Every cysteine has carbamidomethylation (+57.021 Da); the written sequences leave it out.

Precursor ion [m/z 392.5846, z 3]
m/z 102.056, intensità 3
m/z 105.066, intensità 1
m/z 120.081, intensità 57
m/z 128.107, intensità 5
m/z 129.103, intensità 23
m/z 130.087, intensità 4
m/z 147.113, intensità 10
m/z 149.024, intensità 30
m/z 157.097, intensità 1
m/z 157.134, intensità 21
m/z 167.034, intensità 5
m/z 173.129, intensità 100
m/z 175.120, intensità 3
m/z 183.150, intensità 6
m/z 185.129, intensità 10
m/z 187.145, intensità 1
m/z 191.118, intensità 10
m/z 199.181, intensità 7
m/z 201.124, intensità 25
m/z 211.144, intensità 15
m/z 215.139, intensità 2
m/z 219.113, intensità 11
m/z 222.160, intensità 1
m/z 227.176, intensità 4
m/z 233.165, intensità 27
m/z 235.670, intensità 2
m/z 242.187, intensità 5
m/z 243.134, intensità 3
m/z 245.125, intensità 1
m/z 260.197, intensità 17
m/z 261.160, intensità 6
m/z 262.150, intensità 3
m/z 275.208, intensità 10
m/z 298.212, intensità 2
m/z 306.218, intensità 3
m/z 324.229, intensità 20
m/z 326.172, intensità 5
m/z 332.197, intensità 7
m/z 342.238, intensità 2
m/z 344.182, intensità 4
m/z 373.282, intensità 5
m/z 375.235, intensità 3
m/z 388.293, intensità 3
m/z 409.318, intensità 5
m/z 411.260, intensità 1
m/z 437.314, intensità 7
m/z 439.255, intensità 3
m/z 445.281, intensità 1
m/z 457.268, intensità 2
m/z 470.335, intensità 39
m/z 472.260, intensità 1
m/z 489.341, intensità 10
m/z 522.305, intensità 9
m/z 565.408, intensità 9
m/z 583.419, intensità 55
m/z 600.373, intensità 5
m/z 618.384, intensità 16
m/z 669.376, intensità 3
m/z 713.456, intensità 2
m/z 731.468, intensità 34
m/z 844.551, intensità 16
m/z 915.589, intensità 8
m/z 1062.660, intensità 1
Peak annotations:
147.113,y1
275.208,y2
388.293,y3
489.341,y4
618.384,y5
731.468,y6
844.551,y7
915.589,y8
1062.660,y9
261.160,b2
332.197,b3
445.281,b4
129.103,y1-H2O
130.087,y1-NH3
600.373,y5-H2O
713.456,y6-H2O
233.165,a2
298.212,int(ALL)
326.172,int(LET-H2O)
344.182,int(LET)
457.268,int(LLET)
102.056,immonium E
120.081,immonium F
Call: LFALLETIKK
Certainty: 0.99
Other contenders: none
PTMs: none | Chemical formula: C57H98N12O14 | Share of listed intensity explained: 36% | Bonds covered: 9 of 9 | Source protein: Uncharacterized protein (Tb07.27M11.720, Q57WQ8) | Measured neutral mass: 1174.732 Da

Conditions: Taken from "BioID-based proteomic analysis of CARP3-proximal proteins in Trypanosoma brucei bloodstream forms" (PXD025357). In terms of species, the sample is from Trypanosoma brucei. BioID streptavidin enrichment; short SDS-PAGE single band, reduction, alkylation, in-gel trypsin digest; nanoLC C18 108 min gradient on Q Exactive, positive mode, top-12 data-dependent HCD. The digestion used trypsin. The data come from Q Exactive. Fragment peaks have been charge-reduced to 1+ wherever their charge could be determined.